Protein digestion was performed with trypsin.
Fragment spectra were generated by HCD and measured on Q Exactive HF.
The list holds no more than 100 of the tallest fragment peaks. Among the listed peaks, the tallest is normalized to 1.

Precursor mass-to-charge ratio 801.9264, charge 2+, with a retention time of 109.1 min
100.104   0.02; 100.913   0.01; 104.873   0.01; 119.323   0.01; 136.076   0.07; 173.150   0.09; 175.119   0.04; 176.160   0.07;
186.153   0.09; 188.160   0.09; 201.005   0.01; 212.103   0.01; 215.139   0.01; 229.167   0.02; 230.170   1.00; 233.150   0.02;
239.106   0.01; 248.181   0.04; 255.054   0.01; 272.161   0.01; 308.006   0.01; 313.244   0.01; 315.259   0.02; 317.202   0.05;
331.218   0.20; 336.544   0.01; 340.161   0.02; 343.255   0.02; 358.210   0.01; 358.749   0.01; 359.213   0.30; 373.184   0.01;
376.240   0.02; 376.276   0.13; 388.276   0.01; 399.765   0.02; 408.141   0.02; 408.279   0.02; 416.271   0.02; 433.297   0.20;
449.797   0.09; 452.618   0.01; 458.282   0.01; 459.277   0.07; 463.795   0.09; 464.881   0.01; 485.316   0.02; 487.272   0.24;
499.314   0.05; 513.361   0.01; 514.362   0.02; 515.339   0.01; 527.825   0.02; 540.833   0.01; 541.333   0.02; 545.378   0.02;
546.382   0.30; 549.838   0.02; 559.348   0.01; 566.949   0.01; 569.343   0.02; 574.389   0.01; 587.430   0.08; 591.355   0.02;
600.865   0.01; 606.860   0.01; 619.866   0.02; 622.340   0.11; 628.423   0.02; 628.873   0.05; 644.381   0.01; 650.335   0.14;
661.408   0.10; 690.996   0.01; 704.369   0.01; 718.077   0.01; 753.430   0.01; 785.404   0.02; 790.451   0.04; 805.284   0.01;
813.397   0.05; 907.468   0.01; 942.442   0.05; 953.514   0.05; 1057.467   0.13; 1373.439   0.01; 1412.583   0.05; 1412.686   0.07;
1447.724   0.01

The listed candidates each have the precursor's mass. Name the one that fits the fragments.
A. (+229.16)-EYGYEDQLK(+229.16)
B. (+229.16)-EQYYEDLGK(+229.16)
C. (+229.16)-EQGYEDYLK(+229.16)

Candidate B. The matched b and y ions number 2 for A, 12 for B and 3 for C.

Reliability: near certain
Fragment annotation:
* 136.08 = imm(Y)
* 230.17 = whole tag
* 331.22 = a1
* 359.21 = b1
* 376.28 = y1
* 408.14 = int(YED)
* 416.27 = y2-NH3
* 433.30 = y2
* 459.28 = a2
* 487.27 = b2
* 546.38 = y3
* 622.34 = a3
* 644.38 = y4-NH3
* 650.34 = b3
* 661.41 = y4
* 785.40 = a4
* 790.45 = y5
* 813.40 = b4
* 942.44 = b5
* 953.51 = y6
* 1057.47 = b6